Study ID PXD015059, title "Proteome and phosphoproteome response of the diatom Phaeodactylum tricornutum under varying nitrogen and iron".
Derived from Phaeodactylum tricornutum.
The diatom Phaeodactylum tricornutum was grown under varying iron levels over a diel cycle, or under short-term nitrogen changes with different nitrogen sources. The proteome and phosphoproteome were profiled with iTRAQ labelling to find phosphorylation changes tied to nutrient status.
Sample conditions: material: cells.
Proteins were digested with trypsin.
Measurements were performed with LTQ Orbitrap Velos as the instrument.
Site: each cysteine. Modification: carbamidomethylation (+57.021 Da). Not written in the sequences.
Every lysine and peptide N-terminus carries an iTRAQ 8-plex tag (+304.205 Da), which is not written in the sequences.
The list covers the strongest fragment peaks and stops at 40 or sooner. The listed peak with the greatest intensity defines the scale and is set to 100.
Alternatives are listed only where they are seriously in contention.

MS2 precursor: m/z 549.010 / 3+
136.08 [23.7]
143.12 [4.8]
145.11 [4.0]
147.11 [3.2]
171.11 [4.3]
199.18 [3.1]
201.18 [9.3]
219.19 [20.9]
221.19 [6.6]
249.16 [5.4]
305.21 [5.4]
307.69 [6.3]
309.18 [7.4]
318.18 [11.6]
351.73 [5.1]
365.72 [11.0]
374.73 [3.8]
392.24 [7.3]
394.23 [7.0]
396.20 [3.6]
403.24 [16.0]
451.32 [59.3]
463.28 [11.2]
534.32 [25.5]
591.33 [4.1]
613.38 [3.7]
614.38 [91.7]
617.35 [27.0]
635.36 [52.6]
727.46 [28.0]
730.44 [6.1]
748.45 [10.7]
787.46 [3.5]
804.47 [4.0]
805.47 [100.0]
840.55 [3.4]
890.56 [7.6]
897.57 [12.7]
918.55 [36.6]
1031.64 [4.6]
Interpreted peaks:
y1	451.32
y2	614.38
y2²⁺	307.69
y3	727.46
y4	840.55
y5	897.57
b1	392.24
b2	463.28
b3	534.32
b4	635.36
b5	748.45
b6	805.47
b7	918.55
b8	1031.64
b4-H2O	617.35
b5-H2O	730.44
b6-H2O	787.46
a7	890.56
internal-IG-CO	143.12
internal-IG	171.11
imm Y	136.08
cleaved tag	305.21
Possible sequences: {"SAATIGLLYK": 0.99}
PTMs: only the fixed ones; Elemental formula: C62[13C]14H129N17[15N]2O20; Intensity explained: 80%; Bonds covered: 9 of 9; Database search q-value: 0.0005; Protein: Uncharacterized protein (PHATRDRAFT_50236, B7GDE6); Protein positions: 174-183